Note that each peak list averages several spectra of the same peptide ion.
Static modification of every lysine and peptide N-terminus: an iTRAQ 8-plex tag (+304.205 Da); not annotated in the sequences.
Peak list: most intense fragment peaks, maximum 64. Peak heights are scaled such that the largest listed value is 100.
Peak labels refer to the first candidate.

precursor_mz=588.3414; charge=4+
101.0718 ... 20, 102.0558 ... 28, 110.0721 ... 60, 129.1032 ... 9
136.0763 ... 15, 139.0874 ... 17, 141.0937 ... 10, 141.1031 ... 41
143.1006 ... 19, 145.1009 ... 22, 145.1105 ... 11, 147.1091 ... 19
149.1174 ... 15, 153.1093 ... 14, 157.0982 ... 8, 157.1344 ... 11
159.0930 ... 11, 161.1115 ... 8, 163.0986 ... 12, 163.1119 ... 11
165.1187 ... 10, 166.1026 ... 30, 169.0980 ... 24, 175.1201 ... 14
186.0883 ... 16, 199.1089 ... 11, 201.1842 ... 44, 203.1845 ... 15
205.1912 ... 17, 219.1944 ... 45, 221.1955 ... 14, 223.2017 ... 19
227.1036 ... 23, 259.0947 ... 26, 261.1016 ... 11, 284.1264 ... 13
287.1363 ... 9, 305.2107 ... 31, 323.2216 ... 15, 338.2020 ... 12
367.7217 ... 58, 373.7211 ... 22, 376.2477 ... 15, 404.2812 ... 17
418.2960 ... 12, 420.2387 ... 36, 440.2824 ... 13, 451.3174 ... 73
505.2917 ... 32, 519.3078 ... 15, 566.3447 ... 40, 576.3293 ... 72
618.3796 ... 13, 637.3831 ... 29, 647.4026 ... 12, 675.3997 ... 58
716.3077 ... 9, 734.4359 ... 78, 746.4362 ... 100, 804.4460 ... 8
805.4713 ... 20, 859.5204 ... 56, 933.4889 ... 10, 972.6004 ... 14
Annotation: 451.32 [y1], 566.34 [y2], 637.38 [y3], 734.44 [y4], 367.72 [y4²⁺], 805.47 [y5], 420.24 [b1], 519.31 [b2], 576.33 [b3], 675.40 [b4], 746.44 [b5], 859.52 [b6], 972.60 [b7], 647.40 [a4], 129.10 [int VG-CO], 141.10 [int AP-CO], 157.10 [int VG], 169.10 [int AP], 186.09 [int GQ], 284.13 [int PAD], 287.14 [int GQT], 101.07 [imm(Q)], 305.21 [cleaved tag]
Top candidate: DVGVAIIGQTSSLAPADK
ID confidence: confident
PTMs: only the fixed ones; Chemical formula: C89[13C]14H176N26[15N]2O33; Calculated mass: 2349.3365 Da; Protein: Thymidine phosphorylase (deoA, P07650); Protein positions: 148-165; Organism: Escherichia coli

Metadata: This sample is of Escherichia coli origin. Spectra were acquired by HCD fragmentation.